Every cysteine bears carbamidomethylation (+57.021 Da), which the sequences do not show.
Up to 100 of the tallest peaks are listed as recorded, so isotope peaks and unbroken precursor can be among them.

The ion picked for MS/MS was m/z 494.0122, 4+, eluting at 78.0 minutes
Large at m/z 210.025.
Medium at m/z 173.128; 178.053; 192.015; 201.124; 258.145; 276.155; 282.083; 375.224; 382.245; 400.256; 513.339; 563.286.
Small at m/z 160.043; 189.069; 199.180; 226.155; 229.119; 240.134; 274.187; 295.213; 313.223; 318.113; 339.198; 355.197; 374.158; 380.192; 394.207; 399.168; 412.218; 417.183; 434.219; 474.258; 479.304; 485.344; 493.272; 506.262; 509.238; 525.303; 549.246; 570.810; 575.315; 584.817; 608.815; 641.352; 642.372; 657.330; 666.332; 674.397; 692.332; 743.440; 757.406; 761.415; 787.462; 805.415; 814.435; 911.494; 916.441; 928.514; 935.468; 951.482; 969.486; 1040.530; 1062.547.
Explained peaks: 276.155 -> y2 +EK; 375.224 -> y3 +V; 506.262 -> y4 +M; 563.286 -> y5 +G; 692.332 -> y6 +E; 805.415 -> y7 +L; 1062.547 -> y9 +KE; 608.815 -> y11(2+) +GP; 666.332 -> y12(2+) +D; 313.223 -> b3 +KAL; 400.256 -> b4 +S; 513.339 -> b5 +L; 642.372 -> b6 +E; 757.406 -> b7 +D; 814.435 -> b8 +G; 911.494 -> b9 +P; 584.817 -> b11(2+) +KE; 641.352 -> b12(2+) +L; 258.145 -> y2-H2O; 394.207 -> y7-H2O(2+); 916.441 -> y8-H2O; 657.330 -> y12-H2O(2+); 295.213 -> b3-H2O; 382.245 -> b4-H2O; 485.344 -> a5; 318.113 -> int(EGM); 355.197 -> int(PKE); 412.218 -> int(GPKE); 417.183 -> int(EGMV)
Top hit: KALSLEDGPKELEGMVEK, probability 99%
Molecular formula: C85H145N21O30S; Calculated mass: 1972.0187 Da; Precursor mass error: +0.5 ppm; Intensity explained: 35%; Bond coverage: 13 of 17; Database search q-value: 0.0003; Source protein: Complement C5 isoform X1 (c5, A0A1S3PRG9); Order taken from the database: K1-L3, K10-E11, E17-K18

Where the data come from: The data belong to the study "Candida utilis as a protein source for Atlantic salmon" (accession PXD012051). The sample originates from Salmo salar. Recorded for this sample: material: blood plasma. Cleavage enzyme: trypsin. Run on Q Exactive.